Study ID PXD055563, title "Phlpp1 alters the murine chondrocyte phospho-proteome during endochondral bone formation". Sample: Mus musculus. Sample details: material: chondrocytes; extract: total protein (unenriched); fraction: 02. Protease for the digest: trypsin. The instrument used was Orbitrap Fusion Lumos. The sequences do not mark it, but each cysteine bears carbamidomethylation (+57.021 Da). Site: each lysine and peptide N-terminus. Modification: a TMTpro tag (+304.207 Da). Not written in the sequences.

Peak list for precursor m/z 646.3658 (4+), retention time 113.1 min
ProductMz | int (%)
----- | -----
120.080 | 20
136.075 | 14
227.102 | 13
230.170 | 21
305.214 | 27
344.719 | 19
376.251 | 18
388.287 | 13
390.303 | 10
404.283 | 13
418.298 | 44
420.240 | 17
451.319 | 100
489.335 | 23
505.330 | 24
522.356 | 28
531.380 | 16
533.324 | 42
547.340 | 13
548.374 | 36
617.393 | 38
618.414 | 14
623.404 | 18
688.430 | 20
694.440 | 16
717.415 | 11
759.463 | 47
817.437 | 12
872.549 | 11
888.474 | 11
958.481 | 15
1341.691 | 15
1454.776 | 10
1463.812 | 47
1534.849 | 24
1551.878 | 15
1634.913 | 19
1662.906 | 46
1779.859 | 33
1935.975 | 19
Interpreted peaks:
451.319 y1+
522.356 y2+
623.404 y3+
694.440 y4+
1341.691 y10+
1454.776 y11+
376.251 b1+
489.335 b2+
617.393 b3+
688.430 b4+
759.463 b5+
872.549 b6+
1463.812 b11+
1534.849 b12+
1662.906 b13+
505.330 y2-NH3+
1634.913 a13+
227.102 int. PE
305.214 cleaved tag
Candidate sequences:
1) ALQAAIQQLAEAQPEATAK with a sodium ion in place of a proton (+21.982 Da) (unlocalised) (0.90)
Protein match: Stalled ribosome sensor GCN1 (Gcn1, E9PVA8); Location: 69-87; Taxon: Mus musculus; Observed mass: 2581.434 Da